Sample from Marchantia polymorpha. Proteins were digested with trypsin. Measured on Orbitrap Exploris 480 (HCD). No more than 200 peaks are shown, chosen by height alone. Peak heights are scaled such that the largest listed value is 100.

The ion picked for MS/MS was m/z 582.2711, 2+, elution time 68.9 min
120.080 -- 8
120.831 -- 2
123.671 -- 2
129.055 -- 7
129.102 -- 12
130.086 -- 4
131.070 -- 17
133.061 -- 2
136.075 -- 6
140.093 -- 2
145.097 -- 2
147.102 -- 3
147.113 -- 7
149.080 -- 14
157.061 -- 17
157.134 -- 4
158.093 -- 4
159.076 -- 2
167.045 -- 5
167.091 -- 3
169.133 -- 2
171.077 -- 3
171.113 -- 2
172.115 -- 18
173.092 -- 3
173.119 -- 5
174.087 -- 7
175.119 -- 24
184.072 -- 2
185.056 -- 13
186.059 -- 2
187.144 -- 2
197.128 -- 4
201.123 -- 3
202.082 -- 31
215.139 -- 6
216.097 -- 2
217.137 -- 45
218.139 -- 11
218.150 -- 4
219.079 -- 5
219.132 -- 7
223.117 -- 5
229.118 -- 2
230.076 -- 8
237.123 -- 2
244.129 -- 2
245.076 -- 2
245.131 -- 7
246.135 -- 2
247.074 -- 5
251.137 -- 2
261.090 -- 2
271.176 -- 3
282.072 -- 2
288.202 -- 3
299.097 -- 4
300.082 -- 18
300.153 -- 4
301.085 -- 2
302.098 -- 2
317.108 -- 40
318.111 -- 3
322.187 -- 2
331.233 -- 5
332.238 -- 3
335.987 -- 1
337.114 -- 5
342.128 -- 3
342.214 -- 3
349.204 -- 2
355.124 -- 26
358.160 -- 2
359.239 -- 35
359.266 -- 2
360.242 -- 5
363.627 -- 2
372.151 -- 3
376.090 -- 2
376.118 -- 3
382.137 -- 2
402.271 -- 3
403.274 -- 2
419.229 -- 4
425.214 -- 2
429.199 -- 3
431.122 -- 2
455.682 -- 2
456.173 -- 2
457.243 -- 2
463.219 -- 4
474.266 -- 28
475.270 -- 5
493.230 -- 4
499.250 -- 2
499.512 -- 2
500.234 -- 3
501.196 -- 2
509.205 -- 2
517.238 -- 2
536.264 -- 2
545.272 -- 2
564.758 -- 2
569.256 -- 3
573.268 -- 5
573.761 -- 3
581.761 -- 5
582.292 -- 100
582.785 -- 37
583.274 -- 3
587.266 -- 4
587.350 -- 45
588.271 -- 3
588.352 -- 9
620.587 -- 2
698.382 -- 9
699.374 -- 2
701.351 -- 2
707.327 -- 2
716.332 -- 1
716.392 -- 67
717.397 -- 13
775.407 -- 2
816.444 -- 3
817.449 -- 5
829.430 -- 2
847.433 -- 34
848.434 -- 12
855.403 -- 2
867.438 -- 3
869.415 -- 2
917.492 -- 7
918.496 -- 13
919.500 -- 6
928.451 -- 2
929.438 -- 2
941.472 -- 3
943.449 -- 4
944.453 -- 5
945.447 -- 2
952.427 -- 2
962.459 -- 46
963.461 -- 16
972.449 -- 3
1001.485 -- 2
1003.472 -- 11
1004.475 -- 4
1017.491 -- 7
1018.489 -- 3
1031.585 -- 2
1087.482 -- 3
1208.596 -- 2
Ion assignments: y1 +R at 175.119; y2 +L at 288.202; y3 +A at 359.239; y4 +D at 474.266; y5 +L at 587.350; y6 +E at 716.392; y7 +M at 847.433; y8 +D at 962.459; b2 +SN at 202.082; b3 +D at 317.108; y1-NH3 at 158.093; y2-NH3 at 271.176; y3-NH3 at 342.214; y4-NH3 at 457.243; y6-H2O at 698.382; y7-H2O at 829.430; y8-H2O at 944.453; b2-H2O at 184.072; b2-NH3 at 185.056; b3-H2O at 299.097; b3-NH3 at 300.082; b4-NH3 at 431.122; a2 at 174.087; prec-H2O^2 at 573.268; prec-NH3^2 at 573.761; int. LD-CO at 201.123; int. DM-CO at 219.079; int. LD at 229.118; int. ND at 230.076; int. DM at 247.074; int. ME at 261.090; int. LDA at 300.153; int. ELD at 358.160; int. DME at 376.118; int. ELDA at 429.199; b2-NH3 iso1 at 186.059; b3-NH3 iso1 at 301.085; b3 iso1 at 318.111; y3 iso1 at 360.242; y4 iso1 at 475.270; y5 iso1 at 588.352; y6 iso1 at 717.397; y7 iso1 at 848.434; y8 iso1 at 963.461
Leading candidate: SNDMELDALR, near certain
PTMs: none
Molecular formula: C46H78N14O19S
Calculated mass: 1162.5288 Da
Bonds covered: 8 of 9
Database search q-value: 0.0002
Species: Marchantia polymorpha
Measured neutral mass: 1162.528 Da
Order not fixed by the main ion series: S1-N2